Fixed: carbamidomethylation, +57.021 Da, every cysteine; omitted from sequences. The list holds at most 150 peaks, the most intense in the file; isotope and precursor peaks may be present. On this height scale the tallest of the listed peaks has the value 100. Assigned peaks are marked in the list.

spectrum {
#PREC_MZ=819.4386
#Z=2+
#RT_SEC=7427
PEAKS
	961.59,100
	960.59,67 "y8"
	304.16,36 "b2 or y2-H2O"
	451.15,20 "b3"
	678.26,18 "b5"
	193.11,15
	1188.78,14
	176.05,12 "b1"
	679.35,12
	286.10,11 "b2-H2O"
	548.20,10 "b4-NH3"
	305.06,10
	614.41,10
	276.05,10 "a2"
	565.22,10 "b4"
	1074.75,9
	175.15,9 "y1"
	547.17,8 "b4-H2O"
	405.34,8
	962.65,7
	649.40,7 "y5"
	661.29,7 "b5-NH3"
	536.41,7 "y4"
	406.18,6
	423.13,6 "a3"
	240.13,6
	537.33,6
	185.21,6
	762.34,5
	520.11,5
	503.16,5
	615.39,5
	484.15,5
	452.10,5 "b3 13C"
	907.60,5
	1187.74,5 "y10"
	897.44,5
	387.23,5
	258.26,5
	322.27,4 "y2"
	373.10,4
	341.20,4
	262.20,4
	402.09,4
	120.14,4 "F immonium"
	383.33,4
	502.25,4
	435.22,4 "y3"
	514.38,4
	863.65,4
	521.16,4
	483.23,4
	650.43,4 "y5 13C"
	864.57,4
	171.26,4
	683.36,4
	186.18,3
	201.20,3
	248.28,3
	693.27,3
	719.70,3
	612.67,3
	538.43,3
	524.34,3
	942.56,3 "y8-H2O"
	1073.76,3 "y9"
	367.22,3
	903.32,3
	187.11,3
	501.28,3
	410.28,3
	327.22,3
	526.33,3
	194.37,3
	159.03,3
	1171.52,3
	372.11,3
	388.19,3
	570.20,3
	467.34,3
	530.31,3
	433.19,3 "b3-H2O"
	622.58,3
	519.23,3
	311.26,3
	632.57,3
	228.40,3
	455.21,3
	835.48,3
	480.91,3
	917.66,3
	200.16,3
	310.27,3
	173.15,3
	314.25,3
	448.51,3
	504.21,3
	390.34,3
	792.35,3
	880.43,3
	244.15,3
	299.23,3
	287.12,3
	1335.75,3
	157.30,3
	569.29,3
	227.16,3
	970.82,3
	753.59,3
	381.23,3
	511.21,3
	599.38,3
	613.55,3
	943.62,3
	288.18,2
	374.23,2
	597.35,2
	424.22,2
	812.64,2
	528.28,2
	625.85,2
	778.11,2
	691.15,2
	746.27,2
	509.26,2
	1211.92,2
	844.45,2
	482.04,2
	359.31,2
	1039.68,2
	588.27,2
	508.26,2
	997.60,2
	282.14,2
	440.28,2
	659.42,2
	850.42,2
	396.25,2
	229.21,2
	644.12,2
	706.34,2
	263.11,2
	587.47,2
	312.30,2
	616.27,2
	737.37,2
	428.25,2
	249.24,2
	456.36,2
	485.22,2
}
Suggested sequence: (+27.99)-M(+15.99)QFNIPTLLTLFR, 0.90
PTMs: formylation on the N-terminus and oxidation on M1
Chemical formula: C76H120N18O20S
Theoretical neutral mass: 1636.8647 Da
Mass error: -1.3 ppm
Explained intensity: 33%
Precursor neutral mass: 1636.863 Da
Order not shown by the fragments: Q2-F3, P6-L8

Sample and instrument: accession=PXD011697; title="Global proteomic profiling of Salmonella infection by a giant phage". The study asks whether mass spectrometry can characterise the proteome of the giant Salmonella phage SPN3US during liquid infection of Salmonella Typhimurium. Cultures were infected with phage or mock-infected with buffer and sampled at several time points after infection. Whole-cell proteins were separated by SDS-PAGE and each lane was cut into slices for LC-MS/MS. Conditions of this sample: organism: Salmonella enterica serovar Typhimurium; material: cells; medium: M9CA medium with glucose. Enzyme used for proteolysis: trypsin. These spectra were measured on Orbitrap Fusion Lumos. Expect fragment mass errors of up to 0.5 m/z.